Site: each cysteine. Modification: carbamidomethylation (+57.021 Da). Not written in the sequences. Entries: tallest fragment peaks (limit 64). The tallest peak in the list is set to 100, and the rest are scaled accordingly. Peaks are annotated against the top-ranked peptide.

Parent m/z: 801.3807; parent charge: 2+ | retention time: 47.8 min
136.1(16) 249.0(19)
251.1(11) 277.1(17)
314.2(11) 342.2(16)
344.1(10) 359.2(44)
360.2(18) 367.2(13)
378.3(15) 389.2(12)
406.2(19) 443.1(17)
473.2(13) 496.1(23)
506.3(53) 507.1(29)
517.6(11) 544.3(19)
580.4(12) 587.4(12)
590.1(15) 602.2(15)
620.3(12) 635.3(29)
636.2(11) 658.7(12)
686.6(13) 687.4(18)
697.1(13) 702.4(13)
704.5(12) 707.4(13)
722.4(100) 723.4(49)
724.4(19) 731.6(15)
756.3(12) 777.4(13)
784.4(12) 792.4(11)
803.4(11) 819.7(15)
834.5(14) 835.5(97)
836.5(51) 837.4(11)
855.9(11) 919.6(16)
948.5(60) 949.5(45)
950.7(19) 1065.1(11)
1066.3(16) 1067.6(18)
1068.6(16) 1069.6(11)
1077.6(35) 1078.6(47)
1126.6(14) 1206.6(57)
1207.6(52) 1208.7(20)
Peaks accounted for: 359.2 = y3 +PSR | 506.3 = y4 +F | 635.3 = y5 +E | 722.4 = y6 +S | 835.5 = y7 +I | 948.5 = y8 +L | 1077.6 = y9 +E | 1206.6 = y10 +E | 249.0 = b2 +FT | 342.2 = y3-NH3 | 1078.6 = b9-H2O | 792.4 = p-H2O++ | 723.4 = y6 isotope | 836.5 = y7 isotope | 949.5 = y8 isotope | 1207.6 = y10 isotope
Candidate: FTM[Oxidation]EELISEFPSR (confidence 99%)
Mods: oxidation on M3 | Monoisotopic mass: 1600.7443 Da | Error: +1.6 ppm | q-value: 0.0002 | Observed mass: 1600.747 Da

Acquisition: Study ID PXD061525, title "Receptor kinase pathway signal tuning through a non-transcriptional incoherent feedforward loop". Sample organism: Arabidopsis thaliana. The sample: treatment: CLE45 peptide; material: roots; dose: 20 nM; time: 3 h treatment; extract: anti-GFP immunoprecipitate, gel lane 15-250 kDa. For digestion, trypsin was used. For these measurements the instrument was Orbitrap Fusion. Low-resolution MS/MS; allow 0.5 m/z on fragment masses.